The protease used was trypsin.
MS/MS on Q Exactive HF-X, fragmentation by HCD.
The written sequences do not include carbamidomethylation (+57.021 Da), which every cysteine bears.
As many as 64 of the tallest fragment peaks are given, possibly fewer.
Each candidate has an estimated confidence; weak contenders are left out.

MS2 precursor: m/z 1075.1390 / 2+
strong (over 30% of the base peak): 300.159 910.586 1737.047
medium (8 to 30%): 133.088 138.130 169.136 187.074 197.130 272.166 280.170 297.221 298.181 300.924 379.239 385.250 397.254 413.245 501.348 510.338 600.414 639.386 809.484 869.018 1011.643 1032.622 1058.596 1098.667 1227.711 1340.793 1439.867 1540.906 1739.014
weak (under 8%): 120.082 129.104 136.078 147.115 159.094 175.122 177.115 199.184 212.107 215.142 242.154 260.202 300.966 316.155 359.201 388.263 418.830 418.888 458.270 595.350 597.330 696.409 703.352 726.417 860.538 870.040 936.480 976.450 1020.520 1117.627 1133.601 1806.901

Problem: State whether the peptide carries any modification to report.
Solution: No, none.

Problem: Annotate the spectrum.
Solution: 147.115 = y1 +K | 260.202 = y2 +L | 388.263 = y3 +Q | 501.348 = y4 +L | 600.414 = y5 +V | 910.586 = y8 +PNV | 1011.643 = y9 +T | 1098.667 = y10 +S | 1227.711 = y11 +E | 1340.793 = y12 +I | 1439.867 = y13 +V | 1540.906 = y14 +T | 1737.047 = y16 +PV | 869.018 = y16^2 | 187.074 = b2 +GE | 300.159 = b3 +L | 413.245 = b4 +I | 809.484 = b8 | 129.104 = y1-H2O | 272.166 = a3 | 385.250 = a4 | 169.136 = int(PV-CO) | 197.130 = int(PV) | 212.107 = int(PN) | 242.154 = int(LQ) | 280.170 = int(PVT-H2O) | 298.181 = int(PVT) | 510.338 = int(PVTVI)

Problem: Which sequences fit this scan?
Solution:
1. GELIPVTVIESTPNVVLQLK [high, 99%]

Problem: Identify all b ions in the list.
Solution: b2, b3, b4 and b8.

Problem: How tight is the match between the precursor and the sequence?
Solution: Theoretical m/z = 1075.1276, thus error = +10.6 ppm.